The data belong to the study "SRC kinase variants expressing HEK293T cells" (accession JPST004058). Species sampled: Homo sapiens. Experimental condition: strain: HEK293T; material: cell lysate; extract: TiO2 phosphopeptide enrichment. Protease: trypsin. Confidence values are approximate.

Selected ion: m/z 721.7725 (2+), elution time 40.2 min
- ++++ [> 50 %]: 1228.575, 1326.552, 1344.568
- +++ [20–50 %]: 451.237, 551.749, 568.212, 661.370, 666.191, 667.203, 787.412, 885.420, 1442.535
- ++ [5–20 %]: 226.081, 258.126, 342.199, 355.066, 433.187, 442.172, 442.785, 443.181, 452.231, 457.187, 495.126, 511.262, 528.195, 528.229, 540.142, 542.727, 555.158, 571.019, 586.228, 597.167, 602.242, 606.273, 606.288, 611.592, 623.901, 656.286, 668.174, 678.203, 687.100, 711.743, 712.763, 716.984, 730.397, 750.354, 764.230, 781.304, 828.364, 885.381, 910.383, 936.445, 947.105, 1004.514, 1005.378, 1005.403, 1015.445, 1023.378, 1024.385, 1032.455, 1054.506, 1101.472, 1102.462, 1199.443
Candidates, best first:
- ENS(ph)FGS(ph)PLEFR (confidence 99%)
Calculated mass: 1441.5316 Da | Share of listed intensity explained: 27% | Bonds covered: 6 of 10 | Protein: Serine/arginine repetitive matrix protein 2 (SRRM2, Q9UQ35) | Position in protein: 1324-1334
Annotated peaks:
226.08 b2-H2O+
451.24 y3+
540.14 b4-H2O+
597.17 b5-H2O+
661.37 y5+
712.76 prec-H2O++
730.40 y6-H3PO4+
787.41 y7-H3PO4+
828.36 y6+
885.38 y7+
1015.45 y8-NH3+
1023.38 b9-H3PO4+
1032.46 y8+
1101.47 y9-H3PO4+
1199.44 y9+
1442.54 prec+